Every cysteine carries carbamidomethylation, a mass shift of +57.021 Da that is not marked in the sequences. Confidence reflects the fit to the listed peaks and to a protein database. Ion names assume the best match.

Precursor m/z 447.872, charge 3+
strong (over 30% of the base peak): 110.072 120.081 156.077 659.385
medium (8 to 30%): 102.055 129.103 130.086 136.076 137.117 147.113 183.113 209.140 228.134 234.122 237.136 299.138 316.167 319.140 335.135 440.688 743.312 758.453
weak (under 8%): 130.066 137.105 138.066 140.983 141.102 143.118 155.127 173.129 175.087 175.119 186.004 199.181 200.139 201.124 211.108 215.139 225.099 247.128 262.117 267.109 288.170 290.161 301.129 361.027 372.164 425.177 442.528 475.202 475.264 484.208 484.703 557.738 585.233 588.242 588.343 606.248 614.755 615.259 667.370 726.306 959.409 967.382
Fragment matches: 102.06: E immonium, 110.07: H immonium, 120.08: F immonium, 136.08: Y immonium, 138.07: y(1)-H2O, 156.08: y(1), 200.14: a(2), 211.11: b(2)-NH3, 225.10: int(SH), 228.13: b(2), 234.12: int(NF-CO), 262.12: int(NF), 267.11: int(HE), 301.13: y(2)-H2O, 319.14: y(2), 372.16: y(9)^3+, 425.18: int(GTHE), 440.69: y(7)^2+, 475.20: y(8)-H2O^2+, 484.21: y(8)^2+, 557.74: y(9)^2+, 606.25: y(10)-NH3^2+, 614.76: y(10)^2+, 615.26: y(10)^2+ M+1, 743.31: y(6)
Likeliest peptide: LNFSHGTHEYH
Certainty: 99%
Intensity explained: 56%
Source protein: Pyruvate kinase PKM (PKM, P14618)
Position in protein: 74-84
Taxon: Homo sapiens
Observed mass: 1340.594 Da
Order not fixed by the main ion series: G6-E9

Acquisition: Species of origin: Homo sapiens. Sample details: material: formalin-fixed paraffin-embedded tumor tissue; clinical group: diffuse large B-cell lymphoma; mixed: patient tumor and super-SILAC cell line standard; extract: tryptic peptides, strong anion exchange fractionation. Fragmentation was done with HCD.